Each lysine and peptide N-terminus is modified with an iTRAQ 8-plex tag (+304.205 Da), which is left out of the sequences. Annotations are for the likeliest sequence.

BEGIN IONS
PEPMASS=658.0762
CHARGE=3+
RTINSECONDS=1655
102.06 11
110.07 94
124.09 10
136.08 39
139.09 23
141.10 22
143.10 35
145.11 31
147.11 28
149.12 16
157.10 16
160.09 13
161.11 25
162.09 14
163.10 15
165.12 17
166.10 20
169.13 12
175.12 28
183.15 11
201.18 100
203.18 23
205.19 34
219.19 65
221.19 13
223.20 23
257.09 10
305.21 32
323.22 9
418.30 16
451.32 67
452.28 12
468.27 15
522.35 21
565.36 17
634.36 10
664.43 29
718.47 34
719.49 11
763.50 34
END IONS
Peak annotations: 451.32 y1 +K; 522.35 y2 +A; 718.47 y4 +PV; 452.28 b1 +F; 565.36 b2 +L; 664.43 b3 +V; 763.50 b4 +V; 110.07 imm(H); 305.21 tag ion
Possible peptides:
1) FLVVPLGSHPVAK, near certain
Modified residues: only the fixed ones
Formula: C80[13C]14H154N22[15N]2O21
Monoisotopic mass: 1971.2131 Da
Mass error: -3.2 ppm
Matched intensity: 32%
Protein: Phosphofurin acidic cluster sorting protein 1 (A0A3Q1FJM6)
Precursor neutral mass: 1971.207 Da
Residues the ladder does not order: P5-H9, P10-V11

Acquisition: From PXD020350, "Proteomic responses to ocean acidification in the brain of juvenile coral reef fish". Species: Acanthochromis polyacanthus. The sample: material: whole brain; time: juvenile, 5 weeks old; extract: protein, tryptic peptides, SCX fractionated; mixed channels: control and elevated CO2 (short-term, long-term, inter-generational) for sensitive and tolerant parental phenotypes. The protein sample was treated with trypsin for digestion. MS instrument: Q Exactive HF.